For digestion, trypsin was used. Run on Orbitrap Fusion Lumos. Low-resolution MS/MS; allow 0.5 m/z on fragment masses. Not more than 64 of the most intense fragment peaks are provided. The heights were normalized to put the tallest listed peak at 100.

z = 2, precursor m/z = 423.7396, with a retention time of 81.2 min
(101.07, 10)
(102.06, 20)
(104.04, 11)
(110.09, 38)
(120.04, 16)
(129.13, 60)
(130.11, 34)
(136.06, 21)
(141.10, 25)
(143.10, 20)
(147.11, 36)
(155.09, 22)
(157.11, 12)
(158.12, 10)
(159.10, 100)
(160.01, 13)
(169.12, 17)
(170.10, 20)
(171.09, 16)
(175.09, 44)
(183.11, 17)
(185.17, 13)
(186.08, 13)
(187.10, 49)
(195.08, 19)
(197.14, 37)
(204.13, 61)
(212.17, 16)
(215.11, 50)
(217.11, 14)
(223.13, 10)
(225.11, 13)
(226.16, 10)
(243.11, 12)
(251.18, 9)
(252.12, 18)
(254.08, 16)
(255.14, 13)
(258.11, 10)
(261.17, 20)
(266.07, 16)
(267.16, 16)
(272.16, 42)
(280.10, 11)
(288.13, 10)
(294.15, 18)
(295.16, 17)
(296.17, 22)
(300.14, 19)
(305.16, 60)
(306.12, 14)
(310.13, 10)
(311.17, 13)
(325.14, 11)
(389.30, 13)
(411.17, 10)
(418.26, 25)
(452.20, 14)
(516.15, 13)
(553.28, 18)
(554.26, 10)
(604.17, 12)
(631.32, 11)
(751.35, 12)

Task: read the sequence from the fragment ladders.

Precursor m/z 423.7396 at 2+ works out to 845.465 Da neutral mass.

The y ladder begins at 19.018 (water plus a proton) and is read from the C-terminus:
y1 147.11: +128.09 = K/Q
y2 204.13: +57.02 = G
y3 305.16: +101.03 = T
y4 418.26: +113.10 = L/I
y5 604.17: +185.91 = W
MH+ minus the last y ion: 242.30 = perhaps E + L/I, or K/Q + N (order unknown)

Together the steps give [242.30 Da]WLTG(K/Q), with each open stretch written as its mass. Read L as L or I.

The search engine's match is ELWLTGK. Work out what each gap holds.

EL accounts for the 242.30 gap (calc. 242.127).
The peptide's calculated mass is 845.465 Da.

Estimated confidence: 98%
Peak annotations: a1 at 102.06 | y1-H2O at 129.13 | y1 at 147.11 | imm. W at 159.10 | y2 at 204.13 | a2 at 215.11 | b2-H2O at 225.11 | b2 at 243.11 | y3-NH3 at 288.13 | y3 at 305.16 | b3-H2O at 411.17 | y4 at 418.26 | y5 at 604.17